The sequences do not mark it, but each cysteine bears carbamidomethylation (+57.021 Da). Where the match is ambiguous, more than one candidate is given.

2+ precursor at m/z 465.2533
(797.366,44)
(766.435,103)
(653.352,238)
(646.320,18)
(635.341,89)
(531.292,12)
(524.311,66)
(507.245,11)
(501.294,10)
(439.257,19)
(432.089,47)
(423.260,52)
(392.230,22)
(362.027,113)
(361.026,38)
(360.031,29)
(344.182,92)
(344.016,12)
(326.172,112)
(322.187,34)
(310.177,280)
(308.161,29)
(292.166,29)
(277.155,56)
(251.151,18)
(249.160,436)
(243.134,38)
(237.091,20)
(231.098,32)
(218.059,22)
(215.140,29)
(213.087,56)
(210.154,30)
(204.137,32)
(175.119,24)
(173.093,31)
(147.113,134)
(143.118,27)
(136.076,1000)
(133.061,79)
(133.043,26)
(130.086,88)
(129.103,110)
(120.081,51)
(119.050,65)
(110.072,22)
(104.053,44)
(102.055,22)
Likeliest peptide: YIETIYK (prob. 0.99)
Modified residues: none
Calculated mass: 928.4906 Da
Intensity explained: 77%
Bond coverage: 6 of 6
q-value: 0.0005
Precursor neutral mass: 928.492 Da
Stretches of unproven order: none
Labelled peaks:
mz,ion
102.06,imm E
129.10,y1-H2O+
130.09,y1-NH3+
136.08,imm Y
147.11,y1+
213.09,int(ET-H2O)
215.14,int(TI)
231.10,int(ET)
243.13,int(IE)
249.16,a2+
277.16,b2+
292.17,y2-H2O+
310.18,y2+
326.17,int(IET-H2O)
344.18,int(IET)
423.26,y3+
507.25,b4+
524.31,y4+
635.34,y5-H2O+
653.35,y5+
766.44,y6+

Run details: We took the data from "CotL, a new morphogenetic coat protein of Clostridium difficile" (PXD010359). Organism of origin: Clostridioides difficile 630. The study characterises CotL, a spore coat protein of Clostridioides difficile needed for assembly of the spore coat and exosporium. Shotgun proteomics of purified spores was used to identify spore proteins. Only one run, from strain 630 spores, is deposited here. Experimental condition: strain: 630; material: spores; extract: total spore proteins, urea 8 M. Digested with trypsin. Acquisition: HCD on Q Exactive HF.